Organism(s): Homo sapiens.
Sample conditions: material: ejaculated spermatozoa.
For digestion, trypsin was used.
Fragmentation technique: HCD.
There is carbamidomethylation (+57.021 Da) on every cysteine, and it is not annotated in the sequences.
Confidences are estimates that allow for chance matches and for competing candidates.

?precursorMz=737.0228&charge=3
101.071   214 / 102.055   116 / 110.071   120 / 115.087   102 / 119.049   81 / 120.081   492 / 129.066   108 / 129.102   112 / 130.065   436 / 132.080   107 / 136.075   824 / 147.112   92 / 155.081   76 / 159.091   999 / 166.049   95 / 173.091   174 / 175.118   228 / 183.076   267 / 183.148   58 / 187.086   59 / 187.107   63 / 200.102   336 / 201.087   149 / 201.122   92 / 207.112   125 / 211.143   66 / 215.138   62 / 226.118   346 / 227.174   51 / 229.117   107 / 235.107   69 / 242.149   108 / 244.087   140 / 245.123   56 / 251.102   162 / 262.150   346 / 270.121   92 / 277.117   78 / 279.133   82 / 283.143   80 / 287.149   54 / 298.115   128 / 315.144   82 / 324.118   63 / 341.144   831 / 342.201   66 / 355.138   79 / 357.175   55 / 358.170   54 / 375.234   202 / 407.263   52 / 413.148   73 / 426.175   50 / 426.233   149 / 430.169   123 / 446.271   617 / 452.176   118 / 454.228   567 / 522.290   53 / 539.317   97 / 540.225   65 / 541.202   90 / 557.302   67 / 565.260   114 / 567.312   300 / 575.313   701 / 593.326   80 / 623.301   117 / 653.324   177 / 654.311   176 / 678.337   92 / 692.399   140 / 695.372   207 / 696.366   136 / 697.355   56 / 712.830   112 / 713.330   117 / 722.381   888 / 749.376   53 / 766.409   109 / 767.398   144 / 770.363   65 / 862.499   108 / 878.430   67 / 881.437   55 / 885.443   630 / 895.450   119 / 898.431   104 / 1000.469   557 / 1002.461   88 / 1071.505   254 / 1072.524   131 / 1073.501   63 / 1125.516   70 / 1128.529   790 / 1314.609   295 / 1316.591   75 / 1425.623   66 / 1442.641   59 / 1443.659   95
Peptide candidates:
1. AQPQDLIQ(+0.98)WGADYFEALSR (prob. 0.50)
2. AQPQ(+0.98)DLIQWGADYFEALSR (prob. 0.40)
3. AQ(+0.98)PQDLIQWGADYFEALSR (prob. 0.10)
Taxon: Homo sapiens
What each peak is for the first candidate: y1 = 175.118, y2 = 262.150, y3 = 375.234, y4 = 446.271, y5 = 575.313, y6 = 722.381, y7 = 885.443, y8 = 1000.469, y9 = 1071.505, y10 = 1128.529, y11 = 1314.609, y12 = 1443.659, b2 = 200.102, b6 = 653.324, b7 = 766.409, b8 = 895.450, y2-NH3 = 245.123, y5-H2O = 557.302, y12-H2O++ = 713.330, y13-NH3++ = 770.363, b2-NH3 = 183.076, b7-NH3 = 749.376, b8-NH3 = 878.430, internal-GA = 129.066, internal-EA-CO = 173.091, internal-EA = 201.087, internal-LS = 201.122, internal-QP = 226.118, internal-LI = 227.174, internal-DL = 229.117, internal-FE = 277.117, internal-WGA = 315.144, internal-PQD = 341.144, internal-DLI = 342.201, internal-QDL = 357.175, internal-WGAD = 430.169, internal-PQDL = 454.228, internal-PQDLI = 567.312, Imm-Q = 101.071, Imm-E = 102.055, Imm-F = 120.081, Imm-Y = 136.075, Imm-W = 159.091